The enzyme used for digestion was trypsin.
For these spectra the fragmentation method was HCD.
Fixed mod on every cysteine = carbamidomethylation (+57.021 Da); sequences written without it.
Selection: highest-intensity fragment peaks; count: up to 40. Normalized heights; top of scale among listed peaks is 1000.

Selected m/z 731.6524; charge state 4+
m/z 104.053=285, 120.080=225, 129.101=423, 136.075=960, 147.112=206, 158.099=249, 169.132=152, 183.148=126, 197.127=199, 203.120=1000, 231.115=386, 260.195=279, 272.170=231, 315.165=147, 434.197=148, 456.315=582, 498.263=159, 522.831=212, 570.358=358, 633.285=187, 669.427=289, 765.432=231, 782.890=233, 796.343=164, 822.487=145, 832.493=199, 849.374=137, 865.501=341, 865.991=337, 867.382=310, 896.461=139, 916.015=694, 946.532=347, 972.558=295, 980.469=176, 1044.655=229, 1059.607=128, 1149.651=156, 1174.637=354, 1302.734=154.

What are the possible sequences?
MVETTAYALLTSLNLKDINYVNPVIK (confident)

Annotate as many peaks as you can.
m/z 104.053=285 [immonium M], 120.080=225 [?], 129.101=423 [y1-H2O], 136.075=960 [immonium Y], 147.112=206 [y1], 158.099=249 [?], 169.132=152 [internal-PV-CO], 183.148=126 [?], 197.127=199 [internal-PV], 203.120=1000 [a2], 231.115=386 [b2], 260.195=279 [y2], 272.170=231 [?], 315.165=147 [internal-SLN], 434.197=148 [?], 456.315=582 [y4], 498.263=159 [?], 522.831=212 [?], 570.358=358 [y5], 633.285=187 [b6], 669.427=289 [y6], 765.432=231 [y13(2+)], 782.890=233 [?], 796.343=164 [b7], 822.487=145 [?], 832.493=199 [y7], 849.374=137 [b8-H2O], 865.501=341 [y15(2+)], 865.991=337 [?], 867.382=310 [b8], 896.461=139 [?], 916.015=694 [y16(2+)], 946.532=347 [y8], 972.558=295 [y17(2+)], 980.469=176 [b9], 1044.655=229 [?], 1059.607=128 [y9], 1149.651=156 [?], 1174.637=354 [y10], 1302.734=154 [y11].

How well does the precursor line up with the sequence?
The theoretical value, m/z 731.6517, yields a relative error of +1.0 ppm.